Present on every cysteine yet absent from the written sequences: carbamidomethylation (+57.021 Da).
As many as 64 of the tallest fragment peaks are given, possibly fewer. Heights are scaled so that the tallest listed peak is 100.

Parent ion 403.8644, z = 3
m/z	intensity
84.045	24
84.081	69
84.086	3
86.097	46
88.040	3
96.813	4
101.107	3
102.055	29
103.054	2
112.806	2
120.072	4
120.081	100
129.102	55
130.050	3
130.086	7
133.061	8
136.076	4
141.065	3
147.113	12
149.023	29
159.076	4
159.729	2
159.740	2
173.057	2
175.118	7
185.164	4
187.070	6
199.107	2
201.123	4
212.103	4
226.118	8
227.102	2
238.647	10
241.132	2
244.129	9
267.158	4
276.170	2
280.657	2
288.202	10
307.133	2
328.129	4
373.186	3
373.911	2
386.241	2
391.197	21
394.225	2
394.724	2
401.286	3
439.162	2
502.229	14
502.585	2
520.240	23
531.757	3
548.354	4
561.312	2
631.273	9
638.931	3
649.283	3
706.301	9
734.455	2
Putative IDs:
  FKDLGEEN[Ammonia-loss]FK (about even)
  FKDLGEEFN[Ammonia-loss]K (less likely)
Neutral mass: 1208.571 Da
Ions assigned for the leading candidate:
120.081,Imm-F
84.081,Imm-K-NH3
129.102,y1-H2O
86.097,Imm-L/I
102.055,Imm-E
84.045,Imm-E-H2O
520.240,y4
391.197,b3
502.229,y4-H2O
147.113,y1
631.273,y5-H2O
244.129,b4-NH3²⁺
706.301,y6
130.086,y1-NH3
187.070,internal GE
159.076,internal GE-CO
531.757,y9²⁺
373.186,b3-H2O
88.040,Imm-D
649.283,y5
101.107,Imm-K
276.170,b2

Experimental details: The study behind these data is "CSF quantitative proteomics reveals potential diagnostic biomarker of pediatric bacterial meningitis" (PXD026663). The sample was obtained from Homo sapiens. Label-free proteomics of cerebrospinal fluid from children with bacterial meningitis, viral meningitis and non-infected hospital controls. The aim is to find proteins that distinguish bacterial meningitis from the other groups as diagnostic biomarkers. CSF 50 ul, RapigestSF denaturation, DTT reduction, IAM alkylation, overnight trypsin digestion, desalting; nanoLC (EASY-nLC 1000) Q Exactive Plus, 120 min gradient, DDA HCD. enzyme=trypsin. Note that fragments of known charge are reported as if singly charged.